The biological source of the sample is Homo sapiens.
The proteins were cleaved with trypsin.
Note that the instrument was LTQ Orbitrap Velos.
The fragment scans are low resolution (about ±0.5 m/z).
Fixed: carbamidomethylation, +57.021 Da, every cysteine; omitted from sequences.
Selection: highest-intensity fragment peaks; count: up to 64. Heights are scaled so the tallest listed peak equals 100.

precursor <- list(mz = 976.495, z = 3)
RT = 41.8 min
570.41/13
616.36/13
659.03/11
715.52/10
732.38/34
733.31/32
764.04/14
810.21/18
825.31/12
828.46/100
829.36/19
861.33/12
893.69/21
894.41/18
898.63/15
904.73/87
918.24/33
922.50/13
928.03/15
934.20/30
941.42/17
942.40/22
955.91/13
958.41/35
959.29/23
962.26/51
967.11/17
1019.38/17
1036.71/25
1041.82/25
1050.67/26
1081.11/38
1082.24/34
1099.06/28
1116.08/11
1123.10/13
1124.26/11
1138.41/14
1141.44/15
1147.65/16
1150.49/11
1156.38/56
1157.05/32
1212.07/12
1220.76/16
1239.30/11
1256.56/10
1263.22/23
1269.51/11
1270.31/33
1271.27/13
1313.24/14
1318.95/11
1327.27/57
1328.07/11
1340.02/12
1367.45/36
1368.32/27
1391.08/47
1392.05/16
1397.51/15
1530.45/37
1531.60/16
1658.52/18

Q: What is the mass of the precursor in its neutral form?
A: Applying (m/z − 1.00728) × 3 yields 2926.463 Da.

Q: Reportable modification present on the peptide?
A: The answer is no.

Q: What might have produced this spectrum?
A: {"TDRTEEWYGTQYKQEAIPDEVIKK": "very strong, 99%"}

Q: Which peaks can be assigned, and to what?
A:
m/z 616.36: y5
m/z 732.38: b6
m/z 828.46: y7
m/z 829.36: y7 13C
m/z 893.69: b14^2
m/z 904.73: y22^3
m/z 918.24: b7
m/z 941.42: y8
m/z 958.41: b15^2
m/z 1050.67: b17^2
m/z 1081.11: b8
m/z 1099.06: b18^2 or y18^2
m/z 1138.41: b9
m/z 1141.44: y10
m/z 1156.38: b19^2
m/z 1212.07: b20-18^2
m/z 1239.30: b10
m/z 1269.51: y11
m/z 1270.31: b21^2
m/z 1327.27: b22^2
m/z 1367.45: b11
m/z 1368.32: b11 13C
m/z 1391.08: b23^2
m/z 1397.51: y12
m/z 1530.45: b12
m/z 1531.60: b12 13C
m/z 1658.52: b13